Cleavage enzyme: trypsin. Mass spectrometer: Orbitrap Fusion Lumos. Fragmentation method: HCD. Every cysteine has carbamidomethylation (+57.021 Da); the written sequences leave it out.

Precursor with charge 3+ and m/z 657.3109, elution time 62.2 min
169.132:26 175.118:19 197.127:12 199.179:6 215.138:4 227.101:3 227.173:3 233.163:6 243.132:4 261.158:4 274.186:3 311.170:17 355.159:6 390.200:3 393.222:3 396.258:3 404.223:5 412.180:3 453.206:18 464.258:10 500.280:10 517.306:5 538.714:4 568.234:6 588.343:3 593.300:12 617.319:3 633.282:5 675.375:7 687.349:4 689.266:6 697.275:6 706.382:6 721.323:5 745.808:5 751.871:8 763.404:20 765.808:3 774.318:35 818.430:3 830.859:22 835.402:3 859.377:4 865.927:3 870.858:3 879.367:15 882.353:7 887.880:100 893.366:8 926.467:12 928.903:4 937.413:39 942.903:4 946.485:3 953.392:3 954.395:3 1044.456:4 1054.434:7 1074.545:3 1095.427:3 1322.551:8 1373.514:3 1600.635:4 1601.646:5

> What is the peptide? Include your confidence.
* FIEQDPEGQYGLEAAFR | high

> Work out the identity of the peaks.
{"175.118": "y_1", "233.163": "a_2", "261.158": "b_2", "390.200": "b_3", "393.222": "y_3", "464.258": "y_4", "593.300": "y_5", "633.282": "b_5", "706.382": "y_6", "763.404": "y_7", "859.377": "b_7", "926.467": "y_8", "1044.456": "b_9"}

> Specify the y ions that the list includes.
y1, y3, y4, y5, y6, y7 and y8.

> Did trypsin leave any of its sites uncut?
Count: 0.

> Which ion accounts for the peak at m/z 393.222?
The peak at m/z 393.222 is y_3: the last 3 residues (AFR), charge 1+.

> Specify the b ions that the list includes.
b2, b3, b5, b7 and b9.